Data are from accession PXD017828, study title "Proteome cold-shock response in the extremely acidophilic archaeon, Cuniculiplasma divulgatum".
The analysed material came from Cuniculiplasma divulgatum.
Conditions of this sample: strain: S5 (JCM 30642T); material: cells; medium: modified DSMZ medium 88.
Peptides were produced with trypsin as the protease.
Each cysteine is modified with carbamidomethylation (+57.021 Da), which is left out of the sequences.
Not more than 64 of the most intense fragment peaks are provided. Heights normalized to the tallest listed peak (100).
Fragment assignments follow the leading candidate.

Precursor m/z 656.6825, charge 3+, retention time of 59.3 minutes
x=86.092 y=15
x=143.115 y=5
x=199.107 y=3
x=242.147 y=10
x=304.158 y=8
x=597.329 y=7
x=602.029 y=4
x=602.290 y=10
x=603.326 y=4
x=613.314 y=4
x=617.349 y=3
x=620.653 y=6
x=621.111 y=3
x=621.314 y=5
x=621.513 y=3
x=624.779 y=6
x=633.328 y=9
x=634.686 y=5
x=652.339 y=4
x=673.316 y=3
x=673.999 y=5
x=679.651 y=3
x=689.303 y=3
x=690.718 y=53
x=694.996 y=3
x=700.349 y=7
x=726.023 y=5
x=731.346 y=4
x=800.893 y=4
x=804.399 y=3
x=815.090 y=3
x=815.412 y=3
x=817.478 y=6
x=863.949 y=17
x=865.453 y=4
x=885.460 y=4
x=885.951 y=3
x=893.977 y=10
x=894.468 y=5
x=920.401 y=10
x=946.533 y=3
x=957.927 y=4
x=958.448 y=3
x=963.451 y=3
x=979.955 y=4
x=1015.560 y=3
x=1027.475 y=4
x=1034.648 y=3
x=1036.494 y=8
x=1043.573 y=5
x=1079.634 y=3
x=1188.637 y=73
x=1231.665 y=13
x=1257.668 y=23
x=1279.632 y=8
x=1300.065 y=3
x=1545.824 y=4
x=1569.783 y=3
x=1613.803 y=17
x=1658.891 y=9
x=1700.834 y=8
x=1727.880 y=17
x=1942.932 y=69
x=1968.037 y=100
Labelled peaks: y2 at 304.158 | y12^2+ at 700.349 | y14 at 1613.803 | y15^2+ at 863.949 | b2 at 242.147
Hits: {"IQIVDTPGLLDRPMDER": "90%"}
Mass error: +5.6 ppm
Measured neutral mass: 1967.026 Da